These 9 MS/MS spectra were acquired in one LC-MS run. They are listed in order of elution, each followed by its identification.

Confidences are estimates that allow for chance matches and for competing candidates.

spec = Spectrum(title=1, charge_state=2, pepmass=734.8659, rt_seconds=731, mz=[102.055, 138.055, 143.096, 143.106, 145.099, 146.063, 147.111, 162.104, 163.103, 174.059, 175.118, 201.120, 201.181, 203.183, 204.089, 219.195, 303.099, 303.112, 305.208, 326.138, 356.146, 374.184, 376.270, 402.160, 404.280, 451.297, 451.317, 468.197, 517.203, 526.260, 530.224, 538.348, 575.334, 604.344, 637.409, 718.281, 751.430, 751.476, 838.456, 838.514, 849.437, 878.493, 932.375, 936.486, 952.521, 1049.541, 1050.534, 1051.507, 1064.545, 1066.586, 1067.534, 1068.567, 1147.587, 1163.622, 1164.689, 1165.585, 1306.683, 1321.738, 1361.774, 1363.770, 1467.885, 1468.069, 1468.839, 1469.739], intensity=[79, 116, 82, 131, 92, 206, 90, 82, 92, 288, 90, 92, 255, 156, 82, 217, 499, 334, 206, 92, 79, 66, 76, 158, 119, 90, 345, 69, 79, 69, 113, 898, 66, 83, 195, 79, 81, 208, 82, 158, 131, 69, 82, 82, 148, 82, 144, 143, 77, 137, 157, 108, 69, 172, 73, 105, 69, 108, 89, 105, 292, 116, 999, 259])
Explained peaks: 102.055: imm. E, 146.063: a1, 174.059: b1, 303.099: b2, 451.317: y1, 517.203: b4, 538.348: y2, 637.409: y3, 718.281: b6, 751.476: y4, 952.521: y6, 1049.541: y7-H2O, 1050.534: y7-NH3
Candidates:
#1 (+42.01)-MEVDNSNVSK(+304.21) - almost certain
Elemental formula: C53[13C]7H101N16[15N]O23S; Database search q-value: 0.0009

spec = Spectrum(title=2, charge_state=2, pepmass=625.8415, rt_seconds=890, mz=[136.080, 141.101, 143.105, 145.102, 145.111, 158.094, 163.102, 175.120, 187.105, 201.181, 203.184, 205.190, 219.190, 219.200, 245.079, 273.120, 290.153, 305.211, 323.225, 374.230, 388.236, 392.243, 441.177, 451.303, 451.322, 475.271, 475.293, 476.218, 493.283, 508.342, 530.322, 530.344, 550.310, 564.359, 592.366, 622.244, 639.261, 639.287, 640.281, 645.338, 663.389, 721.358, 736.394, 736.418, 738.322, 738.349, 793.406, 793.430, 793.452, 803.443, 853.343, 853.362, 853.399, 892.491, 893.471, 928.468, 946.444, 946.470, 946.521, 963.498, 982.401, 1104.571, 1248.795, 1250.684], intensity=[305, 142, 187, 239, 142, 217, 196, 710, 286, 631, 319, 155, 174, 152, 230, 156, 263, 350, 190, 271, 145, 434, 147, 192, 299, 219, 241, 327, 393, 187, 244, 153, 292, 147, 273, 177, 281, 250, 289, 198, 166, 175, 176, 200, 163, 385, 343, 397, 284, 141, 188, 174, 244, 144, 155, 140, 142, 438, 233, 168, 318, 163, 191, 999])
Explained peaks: 158.094: y1-NH3, 175.120: y1, 305.211: intact tag, 392.243: b1, 530.322: y4, 721.358: b4, 963.498: b6, 1250.684: prec
Candidates:
#1 (+304.21)-SVDDELIR - highly likely
Elemental formula: C46[13C]7H91N14[15N]O19; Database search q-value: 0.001

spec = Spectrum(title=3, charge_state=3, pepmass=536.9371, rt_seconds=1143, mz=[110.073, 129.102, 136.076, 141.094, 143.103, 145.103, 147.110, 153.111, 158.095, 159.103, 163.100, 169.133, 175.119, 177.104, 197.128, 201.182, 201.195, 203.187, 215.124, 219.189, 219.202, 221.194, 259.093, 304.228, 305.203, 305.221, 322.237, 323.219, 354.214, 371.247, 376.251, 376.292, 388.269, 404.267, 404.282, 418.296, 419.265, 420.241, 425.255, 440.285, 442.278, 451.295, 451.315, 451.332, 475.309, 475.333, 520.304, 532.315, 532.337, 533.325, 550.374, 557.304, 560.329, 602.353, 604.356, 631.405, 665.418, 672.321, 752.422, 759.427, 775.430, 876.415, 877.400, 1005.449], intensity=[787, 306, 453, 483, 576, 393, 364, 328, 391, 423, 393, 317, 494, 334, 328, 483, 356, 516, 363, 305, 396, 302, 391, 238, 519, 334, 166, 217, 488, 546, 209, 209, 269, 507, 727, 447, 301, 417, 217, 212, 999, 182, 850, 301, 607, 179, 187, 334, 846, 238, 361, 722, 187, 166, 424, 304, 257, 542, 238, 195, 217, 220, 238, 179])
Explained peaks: 158.095: y1-NH3, 175.119: y1, 354.214: y3-NH3, 371.247: y3, 376.292: a1, 404.282: b1, 425.255: y4-NH3, 442.278: y4, 475.309: b2, 557.304: y5, 604.356: b3, 672.321: y6, 876.415: y8, 1005.449: y9
Candidates:
#1 (+304.21)-VAEEGFDDAPVR - almost certain
Elemental formula: C63[13C]7H109N18[15N]O24; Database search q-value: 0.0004

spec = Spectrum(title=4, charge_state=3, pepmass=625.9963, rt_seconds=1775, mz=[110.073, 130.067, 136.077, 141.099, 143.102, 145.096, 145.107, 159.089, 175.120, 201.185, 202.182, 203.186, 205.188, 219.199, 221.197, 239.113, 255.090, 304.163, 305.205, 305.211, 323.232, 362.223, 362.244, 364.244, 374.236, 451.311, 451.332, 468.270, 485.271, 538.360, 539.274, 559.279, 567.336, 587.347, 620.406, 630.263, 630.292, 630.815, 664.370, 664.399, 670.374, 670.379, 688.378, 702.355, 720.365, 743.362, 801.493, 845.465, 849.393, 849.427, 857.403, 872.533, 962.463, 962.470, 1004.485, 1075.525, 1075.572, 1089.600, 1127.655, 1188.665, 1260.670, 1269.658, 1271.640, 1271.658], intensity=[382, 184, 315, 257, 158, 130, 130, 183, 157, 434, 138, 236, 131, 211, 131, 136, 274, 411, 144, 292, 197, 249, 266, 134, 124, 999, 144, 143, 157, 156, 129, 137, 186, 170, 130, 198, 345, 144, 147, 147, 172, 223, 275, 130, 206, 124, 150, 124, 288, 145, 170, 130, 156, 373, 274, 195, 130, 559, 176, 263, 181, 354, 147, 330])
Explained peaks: 175.120: y1, 304.163: y2, 587.347: b3, 630.292: y5, 670.379: b4-H2O, 743.362: y6, 801.493: b5, 857.403: y7, 872.533: b6, 1004.485: y8, 1075.525: y9, 1271.640: y11-H2O
Candidates:
#1 (+304.21)-GPQTLAFNLPNDER - almost certain
Elemental formula: C75[13C]7H130N23[15N]O26; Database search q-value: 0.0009

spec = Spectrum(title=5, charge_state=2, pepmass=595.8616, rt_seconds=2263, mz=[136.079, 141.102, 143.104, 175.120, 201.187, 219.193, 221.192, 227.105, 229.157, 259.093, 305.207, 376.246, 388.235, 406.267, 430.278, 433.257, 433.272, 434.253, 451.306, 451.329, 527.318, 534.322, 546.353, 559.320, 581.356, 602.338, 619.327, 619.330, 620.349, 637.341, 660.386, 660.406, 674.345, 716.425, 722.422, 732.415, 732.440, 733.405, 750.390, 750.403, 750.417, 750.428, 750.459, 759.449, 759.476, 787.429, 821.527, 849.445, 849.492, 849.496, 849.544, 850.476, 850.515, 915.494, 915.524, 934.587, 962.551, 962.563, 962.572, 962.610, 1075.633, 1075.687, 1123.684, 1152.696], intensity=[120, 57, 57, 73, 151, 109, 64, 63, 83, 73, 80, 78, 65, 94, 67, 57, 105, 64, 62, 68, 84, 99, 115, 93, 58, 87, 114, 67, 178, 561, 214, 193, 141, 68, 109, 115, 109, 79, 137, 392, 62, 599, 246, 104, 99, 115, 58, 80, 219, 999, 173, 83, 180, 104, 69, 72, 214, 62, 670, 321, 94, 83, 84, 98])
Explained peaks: 229.157: y2, 406.267: b1, 619.330: b4-H2O, 637.341: b4, 732.415: b5-H2O, 750.428: b5, 849.496: b6, 934.587: a7, 962.572: b7, 1075.687: b8
Candidates:
#1 (+304.21)-TSGSIVLIP - almost certain
Elemental formula: C47[13C]7H95N12[15N]O16; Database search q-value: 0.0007
Probable co-eluting peptide: (+304.21)-AGINVIQIDEAALR (3+, m/z 596.34): 175.120: y1, 430.278: y4, 433.272: b2, 546.353: b3, 559.320: y5, 674.345: y6, 787.429: y7

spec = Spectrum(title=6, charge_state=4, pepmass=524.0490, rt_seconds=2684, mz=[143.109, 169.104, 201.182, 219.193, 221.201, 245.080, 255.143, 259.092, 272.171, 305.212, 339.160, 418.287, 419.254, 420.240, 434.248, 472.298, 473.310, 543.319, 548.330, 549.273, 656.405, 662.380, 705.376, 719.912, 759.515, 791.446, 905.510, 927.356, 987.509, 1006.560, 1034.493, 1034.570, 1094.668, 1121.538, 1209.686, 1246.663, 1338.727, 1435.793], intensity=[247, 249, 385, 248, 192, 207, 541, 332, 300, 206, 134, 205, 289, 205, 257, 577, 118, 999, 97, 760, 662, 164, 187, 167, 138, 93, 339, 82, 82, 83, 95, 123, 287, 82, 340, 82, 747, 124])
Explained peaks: 255.143: y2-NH3, 272.171: y2, 305.212: intact tag, 434.248: b1, 543.319: y5, 548.330: internal-K(+304.21)D, 549.273: b2, 656.405: y6, 1094.668: b4, 1209.686: b5, 1338.727: b6
Candidates:
#1 (+304.21)-EDLK(+304.21)DEVLASIPR - almost certain
Elemental formula: C78[13C]14H157N23[15N]2O29; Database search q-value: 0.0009

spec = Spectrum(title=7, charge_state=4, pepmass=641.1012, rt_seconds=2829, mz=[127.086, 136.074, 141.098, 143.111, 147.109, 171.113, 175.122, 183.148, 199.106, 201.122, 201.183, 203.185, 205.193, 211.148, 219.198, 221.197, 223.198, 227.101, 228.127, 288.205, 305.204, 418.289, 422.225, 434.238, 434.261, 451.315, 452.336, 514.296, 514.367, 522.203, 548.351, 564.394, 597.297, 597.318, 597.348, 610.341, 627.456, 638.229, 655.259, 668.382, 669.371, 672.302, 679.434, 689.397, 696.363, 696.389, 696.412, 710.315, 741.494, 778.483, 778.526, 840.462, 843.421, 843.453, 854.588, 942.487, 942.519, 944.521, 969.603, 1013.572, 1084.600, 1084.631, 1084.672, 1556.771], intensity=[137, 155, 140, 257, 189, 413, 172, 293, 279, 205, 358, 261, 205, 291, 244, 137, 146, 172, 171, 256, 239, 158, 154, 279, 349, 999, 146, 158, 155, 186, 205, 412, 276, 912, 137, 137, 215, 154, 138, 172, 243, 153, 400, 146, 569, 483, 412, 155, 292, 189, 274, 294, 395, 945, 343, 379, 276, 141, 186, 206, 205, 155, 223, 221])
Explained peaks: 136.074: imm. Y, 434.261: b1, 451.315: y1, 564.394: y2, 597.318: b2, 668.382: a3, 679.434: y3, 696.389: b3, 778.483: y4, 843.453: b4, 942.519: b5, 1013.572: b6, 1556.771: b11
Candidates:
#1 (+304.21)-EYVFVANSDNLGAVVDLK(+304.21) - almost certain
Elemental formula: C102[13C]14H185N27[15N]2O35; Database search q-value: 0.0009

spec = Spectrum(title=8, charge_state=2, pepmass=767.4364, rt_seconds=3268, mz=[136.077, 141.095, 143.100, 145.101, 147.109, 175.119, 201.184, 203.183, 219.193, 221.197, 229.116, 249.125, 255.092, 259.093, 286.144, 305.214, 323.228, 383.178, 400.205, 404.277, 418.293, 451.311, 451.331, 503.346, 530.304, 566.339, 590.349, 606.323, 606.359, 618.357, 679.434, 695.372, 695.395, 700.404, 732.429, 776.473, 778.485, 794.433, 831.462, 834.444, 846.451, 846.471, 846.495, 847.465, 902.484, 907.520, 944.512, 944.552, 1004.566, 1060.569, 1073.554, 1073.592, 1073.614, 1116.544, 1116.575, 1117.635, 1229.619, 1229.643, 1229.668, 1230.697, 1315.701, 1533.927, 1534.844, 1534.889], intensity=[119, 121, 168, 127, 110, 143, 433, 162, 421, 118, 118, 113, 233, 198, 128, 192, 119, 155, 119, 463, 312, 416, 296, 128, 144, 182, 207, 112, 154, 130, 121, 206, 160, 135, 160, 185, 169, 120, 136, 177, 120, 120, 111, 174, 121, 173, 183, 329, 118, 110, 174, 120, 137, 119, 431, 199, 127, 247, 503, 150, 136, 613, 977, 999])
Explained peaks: 175.119: y1, 305.214: intact tag, 418.293: b1, 530.304: y4, 590.349: b3, 700.404: y6, 831.462: y7, 944.552: y8, 1004.566: b7, 1116.575: y10
Candidates:
#1 (+304.21)-LGDIMGILNQR - highly likely
Elemental formula: C59[13C]7H116N19[15N]O19S; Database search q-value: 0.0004

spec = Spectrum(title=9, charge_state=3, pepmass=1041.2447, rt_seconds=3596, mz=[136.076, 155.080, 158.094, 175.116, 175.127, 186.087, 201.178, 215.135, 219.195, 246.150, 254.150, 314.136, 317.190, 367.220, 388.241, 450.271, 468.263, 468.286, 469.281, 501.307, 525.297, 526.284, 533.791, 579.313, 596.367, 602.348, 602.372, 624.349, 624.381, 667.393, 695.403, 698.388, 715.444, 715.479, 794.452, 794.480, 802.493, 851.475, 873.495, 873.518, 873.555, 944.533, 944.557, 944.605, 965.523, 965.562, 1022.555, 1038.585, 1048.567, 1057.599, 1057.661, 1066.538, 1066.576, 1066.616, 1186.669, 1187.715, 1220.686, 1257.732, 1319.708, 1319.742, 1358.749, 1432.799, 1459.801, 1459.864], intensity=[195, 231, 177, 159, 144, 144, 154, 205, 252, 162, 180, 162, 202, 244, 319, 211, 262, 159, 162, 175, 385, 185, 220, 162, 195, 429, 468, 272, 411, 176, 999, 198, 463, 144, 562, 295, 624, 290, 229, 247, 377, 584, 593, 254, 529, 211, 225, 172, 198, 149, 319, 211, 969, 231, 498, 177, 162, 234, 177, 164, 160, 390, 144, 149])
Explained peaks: 136.076: imm. Y, 155.080: internal-PG, 158.094: y1-NH3, 175.116: y1, 254.150: internal-PGV, 317.190: y3, 501.307: y5, 525.297: b2, 596.367: a3, 602.372: y6, 695.403: b4, 715.444: y7, 794.480: b5, 802.493: y8, 873.518: y9, 944.557: y10, 965.523: b7, 1038.585: a8, 1048.567: b8-H2O, 1066.576: b8, 1186.669: y12, 1257.732: y13, 1319.742: b11, 1358.749: y14, 1432.799: b12, 1459.801: y15
Candidates:
#1 (+304.21)-YGVAVGNTPGVLTETTAELAASLTLAAAR - almost certain
Elemental formula: C130[13C]7H229N36[15N]O45; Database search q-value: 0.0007

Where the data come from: The sample under study is from Arachis hypogaea. Sample details: run type: fraction series; material: shell; extract: high-pH reversed-phase peptide fraction; itraq channels: mixed treatment conditions. Digestion was done with trypsin. Acquisition was done on TripleTOF 5600.